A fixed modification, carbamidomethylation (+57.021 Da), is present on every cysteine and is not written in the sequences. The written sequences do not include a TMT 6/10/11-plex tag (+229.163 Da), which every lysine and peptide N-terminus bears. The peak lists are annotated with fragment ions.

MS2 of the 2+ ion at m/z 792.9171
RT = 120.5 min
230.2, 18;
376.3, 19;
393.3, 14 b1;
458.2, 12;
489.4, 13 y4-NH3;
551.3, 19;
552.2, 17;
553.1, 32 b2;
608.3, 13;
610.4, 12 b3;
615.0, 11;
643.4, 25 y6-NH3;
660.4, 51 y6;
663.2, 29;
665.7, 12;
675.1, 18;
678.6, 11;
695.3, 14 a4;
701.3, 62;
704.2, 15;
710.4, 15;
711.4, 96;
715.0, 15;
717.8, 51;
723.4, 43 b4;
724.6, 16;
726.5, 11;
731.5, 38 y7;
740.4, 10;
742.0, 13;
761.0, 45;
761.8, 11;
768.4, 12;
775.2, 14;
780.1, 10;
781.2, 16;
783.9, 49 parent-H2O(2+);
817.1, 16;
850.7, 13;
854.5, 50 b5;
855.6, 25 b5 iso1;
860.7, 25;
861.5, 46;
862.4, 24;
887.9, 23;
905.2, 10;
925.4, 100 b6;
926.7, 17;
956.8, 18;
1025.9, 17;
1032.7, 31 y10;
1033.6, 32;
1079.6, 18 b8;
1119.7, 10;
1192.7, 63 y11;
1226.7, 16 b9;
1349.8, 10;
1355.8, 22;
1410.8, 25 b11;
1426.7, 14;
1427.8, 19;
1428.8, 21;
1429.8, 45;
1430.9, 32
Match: YCGLMAPGFLAR
Confidence: firm, 99%
Chemical formula: C69[13C]4H114N17[15N]O17S2; From protein: Ubiquitin hydrolase (PAPYR_2143, A0ABQ8UTZ8); Organism: Paratrimastix pyriformis

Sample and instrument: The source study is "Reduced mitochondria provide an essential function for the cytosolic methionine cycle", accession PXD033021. The sample is from Paratrimastix pyriformis. Sample details: material: cells; tmt channels: differential centrifugation subcellular fractions (LOPIT). The sample was digested using trypsin. The fragmentation method was CID, and the measurements were made on Orbitrap Fusion. Low-resolution MS/MS; allow 0.5 m/z on fragment masses.